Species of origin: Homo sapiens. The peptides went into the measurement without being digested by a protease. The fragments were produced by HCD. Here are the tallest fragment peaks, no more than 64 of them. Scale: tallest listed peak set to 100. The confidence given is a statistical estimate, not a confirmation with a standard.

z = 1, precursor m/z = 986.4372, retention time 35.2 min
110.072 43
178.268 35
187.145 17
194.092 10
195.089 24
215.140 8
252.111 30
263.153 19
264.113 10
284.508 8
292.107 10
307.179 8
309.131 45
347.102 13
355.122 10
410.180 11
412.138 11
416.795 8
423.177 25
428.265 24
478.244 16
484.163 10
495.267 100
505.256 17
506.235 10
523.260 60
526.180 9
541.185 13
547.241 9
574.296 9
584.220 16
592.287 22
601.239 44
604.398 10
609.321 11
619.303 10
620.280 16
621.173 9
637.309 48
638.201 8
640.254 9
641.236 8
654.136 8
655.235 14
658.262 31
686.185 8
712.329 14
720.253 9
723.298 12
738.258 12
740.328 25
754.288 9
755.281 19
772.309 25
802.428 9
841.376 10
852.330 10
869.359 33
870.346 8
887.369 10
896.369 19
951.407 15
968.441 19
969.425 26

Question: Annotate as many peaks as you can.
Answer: 601.239 is y5 | 658.262 is y6 +G | 772.309 is y7 +N | 215.140 is b2 +TI | 523.260 is b5 +NGH | 637.309 is b6 +N | 740.328 is b7 +C | 869.359 is b8 +E | 584.220 is y5-NH3 | 640.254 is y6-H2O | 641.236 is y6-NH3 | 754.288 is y7-H2O | 755.281 is y7-NH3 | 505.256 is b5-H2O | 506.235 is b5-NH3 | 619.303 is b6-H2O | 620.280 is b6-NH3 | 723.298 is b7-NH3 | 852.330 is b8-NH3 | 187.145 is a2 | 495.267 is a5 | 968.441 is prec-H2O | 969.425 is prec-NH3 | 195.089 is int GH | 252.111 is int HN | 309.131 is int NGH | 347.102 is int NCE | 355.122 is int HNC | 412.138 is int GHNC | 423.177 is int NGHN | 484.163 is int HNCE | 110.072 is immonium H

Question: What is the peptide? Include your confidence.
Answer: TINGHNCEV
Confidence: confident, 99%
Close rivals: none in contention

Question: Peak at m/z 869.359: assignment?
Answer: It is b8 at m/z 869.359: the first 8 residues (TINGHNCE), charge 1+.

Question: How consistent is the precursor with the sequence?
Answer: theoretical_mz=986.4360; error=+1.2 ppm.

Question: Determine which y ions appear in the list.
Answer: y5, y6 and y7.